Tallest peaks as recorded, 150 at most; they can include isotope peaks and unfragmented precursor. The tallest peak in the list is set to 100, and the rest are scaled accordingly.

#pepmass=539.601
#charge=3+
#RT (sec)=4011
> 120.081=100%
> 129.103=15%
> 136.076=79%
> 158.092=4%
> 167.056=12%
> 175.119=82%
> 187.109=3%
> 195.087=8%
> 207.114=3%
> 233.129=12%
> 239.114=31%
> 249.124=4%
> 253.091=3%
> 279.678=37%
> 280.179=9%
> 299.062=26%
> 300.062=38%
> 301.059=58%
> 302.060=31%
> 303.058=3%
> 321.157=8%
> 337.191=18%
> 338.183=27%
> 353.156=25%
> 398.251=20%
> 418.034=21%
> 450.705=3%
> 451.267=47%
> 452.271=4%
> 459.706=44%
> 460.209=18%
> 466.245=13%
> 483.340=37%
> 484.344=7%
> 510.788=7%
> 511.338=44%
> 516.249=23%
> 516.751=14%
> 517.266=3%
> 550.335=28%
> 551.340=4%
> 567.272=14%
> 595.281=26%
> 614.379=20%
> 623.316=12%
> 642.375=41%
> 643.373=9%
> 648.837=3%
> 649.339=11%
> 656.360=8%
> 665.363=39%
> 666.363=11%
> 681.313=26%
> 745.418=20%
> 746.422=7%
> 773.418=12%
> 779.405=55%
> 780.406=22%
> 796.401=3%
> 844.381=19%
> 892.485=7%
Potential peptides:
#1 RLQLMMYNNMFR (almost certain, 99%)
Modifications: none
Elemental formula: C70H113N21O17S3
Monoisotopic mass: 1615.7785 Da
Matched intensity: 40%
Cleavages seen: 7 of 11
Precursor neutral mass: 1615.781 Da
Residues the ladder does not order: R1-Q3, N9-F11
Peak annotations:
- F immonium, 120.081
- y(1), 175.119
- Y immonium, 136.076
- b(4), 511.338
- b(5), 642.375
- a(4), 483.340
- y(5), 681.313
- b(3), 398.251
- a(5), 614.379
- a(6), 745.418
- y(6), 844.381
- y(4), 567.272
- b(6), 773.418
- b(5) isotope, 643.373
- a(6) isotope, 746.422
- a(4) isotope, 484.344
- y(1)-NH3, 158.092
Probably mixed in: HGDKIDHDILSEMDVLYR, charge 4, m/z 539.77; its peaks: b(2) 195.087, y(2) 338.183, y(3) 451.267, y(4) 550.335, y(5) 665.363, y(6) 796.401

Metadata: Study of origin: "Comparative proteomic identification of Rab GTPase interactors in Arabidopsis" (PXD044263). The sample was obtained from Arabidopsis thaliana. Sample conditions: strain: Col-0; material: roots; treatment: naphthyl acetic acid; dose: 5 µM; time: 3 days after treatment (17 days growth); medium: 0.3x Murashige and Skoog, 1% sucrose, liquid; extract: anti-GFP co-immunoprecipitation of crosslinked microsomes. The protease used was trypsin. Acquisition instrument: Q Exactive.